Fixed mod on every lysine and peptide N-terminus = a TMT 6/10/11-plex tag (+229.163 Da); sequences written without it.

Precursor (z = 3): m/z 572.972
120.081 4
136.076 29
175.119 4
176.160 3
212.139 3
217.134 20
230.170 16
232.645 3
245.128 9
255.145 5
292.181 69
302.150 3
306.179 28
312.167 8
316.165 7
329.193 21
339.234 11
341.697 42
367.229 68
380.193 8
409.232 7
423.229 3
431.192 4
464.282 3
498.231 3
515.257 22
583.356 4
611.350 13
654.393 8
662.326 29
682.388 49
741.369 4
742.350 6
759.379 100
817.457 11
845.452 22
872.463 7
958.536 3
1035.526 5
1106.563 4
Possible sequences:
* HPFAYLPFGEGPR: 99%
PTMs: only the fixed ones; Theoretical neutral mass: 1715.8987 Da; Cleavages seen: 10 of 12; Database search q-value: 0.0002; Organism: Drosophila melanogaster; Precursor neutral mass: 1715.894 Da
Peak annotations:
m/z 759.379: y(7)
m/z 367.229: b(1)
m/z 682.388: b(4)
m/z 341.697: b(4)²⁺
m/z 662.326: y(6)
m/z 136.076: immonium Y
m/z 306.179: b(3)²⁺
m/z 845.452: b(5)
m/z 515.257: y(5)
m/z 329.193: y(3)
m/z 217.134: internal PF-CO
m/z 230.170: tag ion
m/z 611.350: b(3)
m/z 817.457: a(5)
m/z 339.234: a(1)
m/z 245.128: internal PF
m/z 312.167: y(3)-NH3
m/z 654.393: a(4)
m/z 380.193: y(7)²⁺
m/z 316.165: internal PFA
m/z 872.463: y(8)
m/z 742.350: y(7)-NH3
m/z 255.145: y(2)-NH3
m/z 1035.526: y(9)
m/z 741.369: y(7)-H2O
m/z 431.192: internal PFGE
m/z 120.081: immonium F
m/z 1106.563: y(10)
m/z 175.119: y(1)
m/z 583.356: a(3)
m/z 302.150: internal PFG
m/z 498.231: y(5)-NH3
m/z 464.282: b(2)
m/z 958.536: b(6)
m/z 423.229: b(5)²⁺
m/z 232.645: b(2)²⁺

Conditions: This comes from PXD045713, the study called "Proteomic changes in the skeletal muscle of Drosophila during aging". The sample material stems from Drosophila melanogaster. The sample: run type: fraction series; strain: w1118; material: thorax (skeletal muscle), male; mixed conditions: age 1 week and 8 weeks; fraction: 11. The proteins were cleaved with trypsin. Spectra were recorded on Orbitrap Fusion using HCD fragmentation.